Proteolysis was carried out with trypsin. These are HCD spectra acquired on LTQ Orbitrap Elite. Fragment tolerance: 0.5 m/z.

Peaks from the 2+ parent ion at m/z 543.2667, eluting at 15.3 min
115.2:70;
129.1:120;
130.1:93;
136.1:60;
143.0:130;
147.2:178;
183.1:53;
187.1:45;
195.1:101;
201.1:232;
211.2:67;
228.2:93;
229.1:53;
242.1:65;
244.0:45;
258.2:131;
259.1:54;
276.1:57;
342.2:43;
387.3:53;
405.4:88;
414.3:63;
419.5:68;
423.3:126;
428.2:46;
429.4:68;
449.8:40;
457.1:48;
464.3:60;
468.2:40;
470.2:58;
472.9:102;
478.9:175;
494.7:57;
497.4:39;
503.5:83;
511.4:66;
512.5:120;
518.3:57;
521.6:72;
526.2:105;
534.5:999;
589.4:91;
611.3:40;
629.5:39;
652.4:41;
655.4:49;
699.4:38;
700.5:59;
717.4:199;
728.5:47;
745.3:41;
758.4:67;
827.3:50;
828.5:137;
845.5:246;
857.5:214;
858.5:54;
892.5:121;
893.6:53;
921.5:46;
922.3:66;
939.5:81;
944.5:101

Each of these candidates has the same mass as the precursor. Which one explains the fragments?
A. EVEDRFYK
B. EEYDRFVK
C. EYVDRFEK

EVEDRFYK, candidate A.

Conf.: 0.99
Annotated peaks: 147.2 y1 | 457.1 y3 | 728.5 y5 | 857.5 y6 | 429.4 y6++ | 478.9 y7++ | 629.5 b5 | 939.5 b7 | 129.1 y1-H2O | 211.2 b2-H2O | 611.3 b5-H2O | 758.4 b6-H2O | 921.5 b7-H2O | 201.1 a2 | 534.5 parent-H2O++ | 136.1 immonium Y | 858.5 y6 isotope